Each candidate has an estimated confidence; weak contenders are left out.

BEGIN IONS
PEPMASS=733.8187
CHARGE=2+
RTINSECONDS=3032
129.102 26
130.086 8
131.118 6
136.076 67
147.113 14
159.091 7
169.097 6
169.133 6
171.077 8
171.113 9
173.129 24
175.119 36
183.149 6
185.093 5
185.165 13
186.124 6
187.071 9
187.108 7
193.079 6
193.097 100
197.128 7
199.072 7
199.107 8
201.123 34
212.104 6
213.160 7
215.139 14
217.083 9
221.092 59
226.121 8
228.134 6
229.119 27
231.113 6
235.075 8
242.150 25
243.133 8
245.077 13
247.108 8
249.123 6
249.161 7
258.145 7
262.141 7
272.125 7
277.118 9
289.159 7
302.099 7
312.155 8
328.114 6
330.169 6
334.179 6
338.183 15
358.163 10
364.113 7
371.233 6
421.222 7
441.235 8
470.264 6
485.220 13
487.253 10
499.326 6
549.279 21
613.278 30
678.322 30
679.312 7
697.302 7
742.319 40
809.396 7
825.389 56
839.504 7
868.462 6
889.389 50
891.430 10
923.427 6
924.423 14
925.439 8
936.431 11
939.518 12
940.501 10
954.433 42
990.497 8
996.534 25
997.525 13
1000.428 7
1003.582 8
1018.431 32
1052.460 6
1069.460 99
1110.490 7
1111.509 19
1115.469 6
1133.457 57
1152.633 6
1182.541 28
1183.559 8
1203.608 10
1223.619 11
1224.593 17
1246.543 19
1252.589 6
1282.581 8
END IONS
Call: GYLN[+0.9840]EFEQM[+15.9949]YR
Probability correct: 0.99
PTMs: deamidation on N4 and oxidation on M9
Elemental formula: C65H91N15O22S
Mass error: +3.0 ppm
Matched intensity: 53%
Bond coverage: 9 of 10
Neutral mass: 1465.623 Da
Order not shown by the fragments: G1-Y2
Identified fragments: [(136.076, "imm. Y"), (175.119, "y1"), (193.097, "a2"), (221.092, "b2"), (334.179, "b3"), (338.183, "y2"), (358.163, "LN[+0.9840]E internal"), (421.222, "y3-CH4SO"), (485.220, "y3"), (549.279, "y4-CH4SO"), (613.278, "y4"), (678.322, "y5-CH4SO"), (742.319, "y5"), (825.389, "y6-CH4SO"), (889.389, "y6"), (954.433, "y7-CH4SO"), (1000.428, "y7-H2O"), (1018.431, "y7"), (1069.460, "y8-CH4SO"), (1133.457, "y8"), (1182.541, "y9-CH4SO"), (1246.543, "y9")]

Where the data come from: Experimental condition: organism: Pseudodiploria clivosa; material: coral nubbin (tissue with skeleton). Digested with trypsin. Measured on Orbitrap Fusion Lumos.